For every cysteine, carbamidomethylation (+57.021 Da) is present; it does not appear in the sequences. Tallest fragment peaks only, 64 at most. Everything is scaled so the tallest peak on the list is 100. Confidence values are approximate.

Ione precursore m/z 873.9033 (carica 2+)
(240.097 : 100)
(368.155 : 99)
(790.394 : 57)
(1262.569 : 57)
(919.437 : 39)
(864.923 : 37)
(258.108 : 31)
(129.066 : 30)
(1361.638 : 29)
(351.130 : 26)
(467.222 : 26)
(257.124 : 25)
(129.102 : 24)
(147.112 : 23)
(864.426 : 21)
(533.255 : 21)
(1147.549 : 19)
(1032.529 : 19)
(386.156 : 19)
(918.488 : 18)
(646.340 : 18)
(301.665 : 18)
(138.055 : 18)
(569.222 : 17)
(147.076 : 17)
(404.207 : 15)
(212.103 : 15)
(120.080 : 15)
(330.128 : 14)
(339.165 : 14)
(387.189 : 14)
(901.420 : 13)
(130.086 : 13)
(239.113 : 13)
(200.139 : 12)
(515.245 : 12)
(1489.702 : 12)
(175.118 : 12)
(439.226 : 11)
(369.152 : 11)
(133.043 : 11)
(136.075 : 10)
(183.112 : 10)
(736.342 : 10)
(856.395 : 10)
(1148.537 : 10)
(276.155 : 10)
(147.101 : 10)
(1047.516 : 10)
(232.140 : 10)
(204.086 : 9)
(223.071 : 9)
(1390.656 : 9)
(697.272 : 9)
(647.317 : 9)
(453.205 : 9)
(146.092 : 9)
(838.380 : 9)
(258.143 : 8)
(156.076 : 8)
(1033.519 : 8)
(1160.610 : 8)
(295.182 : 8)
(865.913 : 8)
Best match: EQQVDDLEGSLEQEK (prob. 0.99)
Mass error: -2.0 ppm
Share of listed intensity explained: 57%
Cleavage: one end was not made by the enzyme
Stretches of unproven order: E1-Q2, G9-S10, E12-Q13
Ion assignments:
(240.097 : 100) "b2-H2O"
(368.155 : 99) "b3-H2O"
(790.394 : 57) "y7"
(1262.569 : 57) "y11"
(919.437 : 39) "y8"
(864.923 : 37) "unknown"
(258.108 : 31) "b2"
(129.066 : 30) "unknown"
(1361.638 : 29) "y12"
(351.130 : 26) "unknown"
(467.222 : 26) "b4-H2O"
(257.124 : 25) "int. QQ"
(129.102 : 24) "y1-H2O"
(147.112 : 23) "y1"
(864.426 : 21) "unknown"
(533.255 : 21) "y4"
(1147.549 : 19) "y10"
(1032.529 : 19) "y9"
(386.156 : 19) "unknown"
(918.488 : 18) "unknown"
(646.340 : 18) "y5"
(301.665 : 18) "unknown"
(138.055 : 18) "unknown"
(569.222 : 17) "unknown"
(147.076 : 17) "unknown"
(404.207 : 15) "unknown"
(212.103 : 15) "unknown"
(120.080 : 15) "unknown"
(330.128 : 14) "int. VDD"
(339.165 : 14) "unknown"
(387.189 : 14) "y3-NH3"
(901.420 : 13) "y8-H2O"
(130.086 : 13) "y1-NH3"
(239.113 : 13) "unknown"
(200.139 : 12) "unknown"
(515.245 : 12) "y4-H2O"
(1489.702 : 12) "y13"
(175.118 : 12) "unknown"
(439.226 : 11) "unknown"
(369.152 : 11) "unknown"
(133.043 : 11) "unknown"
(136.075 : 10) "unknown"
(183.112 : 10) "unknown"
(736.342 : 10) "y13-H2O^2"
(856.395 : 10) "unknown"
(1148.537 : 10) "unknown"
(276.155 : 10) "y2"
(147.101 : 10) "unknown"
(1047.516 : 10) "unknown"
(232.140 : 10) "unknown"
(204.086 : 9) "unknown"
(223.071 : 9) "unknown"
(1390.656 : 9) "unknown"
(697.272 : 9) "b6-H2O"
(647.317 : 9) "unknown"
(453.205 : 9) "unknown"
(146.092 : 9) "unknown"
(838.380 : 9) "unknown"
(258.143 : 8) "y2-H2O"
(156.076 : 8) "unknown"
(1033.519 : 8) "unknown"
(1160.610 : 8) "unknown"
(295.182 : 8) "unknown"
(865.913 : 8) "unknown"

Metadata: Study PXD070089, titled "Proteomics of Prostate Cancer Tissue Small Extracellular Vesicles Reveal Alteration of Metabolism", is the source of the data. Taxon: Mus musculus. sEVs isolated by ultracentrifugation with an iodixanol cushion; urea lysis, reduction and alkylation, acetone precipitation, trypsin digestion, C18 desalting; label-free LC-MS/MS on a Q Exactive HF. Conditions of this sample: material: prostate tissue small extracellular vesicles; extract: ultracentrifugation with iodixanol density cushion. The digestion used trypsin. Fragmentation by HCD; spectra measured on Q Exactive HF.